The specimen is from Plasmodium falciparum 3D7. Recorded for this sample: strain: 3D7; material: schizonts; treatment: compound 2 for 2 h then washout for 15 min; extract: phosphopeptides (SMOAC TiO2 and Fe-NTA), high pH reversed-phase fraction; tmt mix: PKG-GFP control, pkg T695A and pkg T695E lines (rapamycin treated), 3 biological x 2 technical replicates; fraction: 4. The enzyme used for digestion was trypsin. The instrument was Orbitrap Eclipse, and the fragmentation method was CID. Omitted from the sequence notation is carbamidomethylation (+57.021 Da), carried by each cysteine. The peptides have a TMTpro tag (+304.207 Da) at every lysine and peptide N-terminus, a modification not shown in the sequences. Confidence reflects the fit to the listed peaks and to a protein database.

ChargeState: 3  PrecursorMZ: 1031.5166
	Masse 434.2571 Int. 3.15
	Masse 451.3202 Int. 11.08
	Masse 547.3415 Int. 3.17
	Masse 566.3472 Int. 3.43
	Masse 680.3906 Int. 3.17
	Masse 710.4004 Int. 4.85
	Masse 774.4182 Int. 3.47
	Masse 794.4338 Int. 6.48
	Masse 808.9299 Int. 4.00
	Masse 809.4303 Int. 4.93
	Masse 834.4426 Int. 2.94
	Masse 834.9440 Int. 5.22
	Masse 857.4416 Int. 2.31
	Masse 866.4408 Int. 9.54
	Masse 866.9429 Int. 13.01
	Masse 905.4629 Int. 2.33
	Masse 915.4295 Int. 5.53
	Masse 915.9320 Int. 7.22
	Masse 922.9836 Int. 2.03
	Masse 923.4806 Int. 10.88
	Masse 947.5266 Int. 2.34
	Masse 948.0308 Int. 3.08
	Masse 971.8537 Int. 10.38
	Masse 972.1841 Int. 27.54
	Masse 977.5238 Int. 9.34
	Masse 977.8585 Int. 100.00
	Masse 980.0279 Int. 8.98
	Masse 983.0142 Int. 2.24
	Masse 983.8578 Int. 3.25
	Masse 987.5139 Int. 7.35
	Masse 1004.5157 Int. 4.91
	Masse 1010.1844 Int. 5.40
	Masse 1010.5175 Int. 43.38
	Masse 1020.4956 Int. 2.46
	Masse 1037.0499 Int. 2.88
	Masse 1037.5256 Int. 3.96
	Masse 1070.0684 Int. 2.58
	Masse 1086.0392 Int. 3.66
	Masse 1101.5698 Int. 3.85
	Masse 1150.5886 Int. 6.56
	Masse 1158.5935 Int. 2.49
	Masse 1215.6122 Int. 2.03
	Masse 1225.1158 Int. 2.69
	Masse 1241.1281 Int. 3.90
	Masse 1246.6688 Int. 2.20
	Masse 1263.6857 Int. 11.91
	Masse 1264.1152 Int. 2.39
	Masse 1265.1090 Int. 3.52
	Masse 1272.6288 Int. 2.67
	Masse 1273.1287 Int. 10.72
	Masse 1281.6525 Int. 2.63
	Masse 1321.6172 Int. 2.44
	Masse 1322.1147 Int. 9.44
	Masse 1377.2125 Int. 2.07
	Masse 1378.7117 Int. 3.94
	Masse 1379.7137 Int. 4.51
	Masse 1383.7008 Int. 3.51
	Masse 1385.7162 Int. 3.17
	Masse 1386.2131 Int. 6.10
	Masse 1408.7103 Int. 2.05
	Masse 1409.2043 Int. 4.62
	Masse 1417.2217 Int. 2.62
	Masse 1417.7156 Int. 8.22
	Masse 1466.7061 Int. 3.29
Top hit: EIYM[+15.9949]KEES[+79.9663]DLLNENNDK
Certainty: near certain, 99%
Lower-ranked matches: nothing close
Modifications: oxidation on M4 and phosphorylation on S8
Elemental formula: C111[13C]21H214N25[15N]6O48PS
Mass error: +1.2 ppm
Precursor neutral mass: 3091.528 Da
Residues whose order the peaks leave open: K5-E7
Annotated peaks: b(1) (434.2571), y(1) (451.3202), b(2) (547.3415), y(2) (566.3472), y(3) (680.3906), b(3) (710.4004), b(7)²⁺ (774.4182), y(4) (794.4338), b(8)-H3PO4²⁺ (808.9299), b(8)-H3PO4²⁺ isotope (809.4303), b(4) (857.4416), b(9)-H3PO4²⁺ (866.4408), b(9)-H3PO4²⁺ isotope (866.9429), y(5)-H2O (905.4629), b(9)²⁺ (915.4295), b(9)²⁺ isotope (915.9320), b(10)-H3PO4²⁺ (922.9836), y(5) (923.4806), parent-CH4SO³⁺ (1010.1844), y(6)-NH3 (1020.4956), y(6) (1037.5256), y(8)-NH3 (1246.6688), y(8) (1263.6857), b(16)-H3PO4²⁺ (1272.6288), b(16)²⁺ (1321.6172), y(9) (1378.7117), y(9) isotope (1379.7137)